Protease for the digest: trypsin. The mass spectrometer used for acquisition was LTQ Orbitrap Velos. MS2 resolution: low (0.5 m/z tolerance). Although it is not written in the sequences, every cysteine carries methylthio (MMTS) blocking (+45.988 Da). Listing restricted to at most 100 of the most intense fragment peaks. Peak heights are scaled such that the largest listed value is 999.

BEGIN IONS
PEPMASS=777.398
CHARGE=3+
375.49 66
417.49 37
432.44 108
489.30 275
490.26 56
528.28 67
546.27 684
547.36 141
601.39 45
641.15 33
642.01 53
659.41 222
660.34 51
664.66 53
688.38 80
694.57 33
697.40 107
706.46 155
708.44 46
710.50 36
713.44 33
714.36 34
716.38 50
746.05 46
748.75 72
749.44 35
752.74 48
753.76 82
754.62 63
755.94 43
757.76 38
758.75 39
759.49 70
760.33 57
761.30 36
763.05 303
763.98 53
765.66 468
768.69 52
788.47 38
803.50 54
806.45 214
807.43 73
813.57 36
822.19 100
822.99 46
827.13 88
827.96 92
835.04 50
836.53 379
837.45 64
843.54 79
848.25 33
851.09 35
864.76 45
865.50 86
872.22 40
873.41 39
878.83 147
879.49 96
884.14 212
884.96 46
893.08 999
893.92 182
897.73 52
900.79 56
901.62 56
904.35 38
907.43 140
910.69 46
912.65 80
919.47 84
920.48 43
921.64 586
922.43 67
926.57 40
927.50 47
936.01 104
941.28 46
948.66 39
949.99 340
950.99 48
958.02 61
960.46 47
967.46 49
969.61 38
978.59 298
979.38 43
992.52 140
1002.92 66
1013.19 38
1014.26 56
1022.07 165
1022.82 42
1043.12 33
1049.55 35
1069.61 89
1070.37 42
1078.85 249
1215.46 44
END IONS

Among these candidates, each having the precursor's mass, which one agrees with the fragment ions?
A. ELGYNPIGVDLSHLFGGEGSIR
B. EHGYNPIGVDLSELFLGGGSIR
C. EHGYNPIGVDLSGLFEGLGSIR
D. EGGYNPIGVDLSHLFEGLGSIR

Answer: B (EHGYNPIGVDLSELFLGGGSIR). b and y ion matches: 11 for A, 22 for B, 15 for C and 13 for D.

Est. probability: 99%
Assignments: 489.30 is y_5; 490.26 is y_5+i; 528.28 is y_6-H2O; 546.27 is y_6; 547.36 is y_6+i; 659.41 is y_7; 660.34 is y_7+i; 697.40 is b_13-H2O²⁺; 706.46 is b_13²⁺; 763.05 is b_14²⁺; 788.47 is y_8-H2O; 806.45 is y_8; 807.43 is y_8+i; 836.53 is b_15²⁺; 865.50 is y_17²⁺; 884.14 is b_16-H2O²⁺; 893.08 is b_16²⁺; 919.47 is y_9; 920.48 is y_9+i; 921.64 is b_17²⁺; 949.99 is b_18²⁺; 967.46 is b_9; 978.59 is b_19²⁺; 1022.07 is b_20²⁺; 1069.61 is b_21-H2O²⁺; 1078.85 is b_21²⁺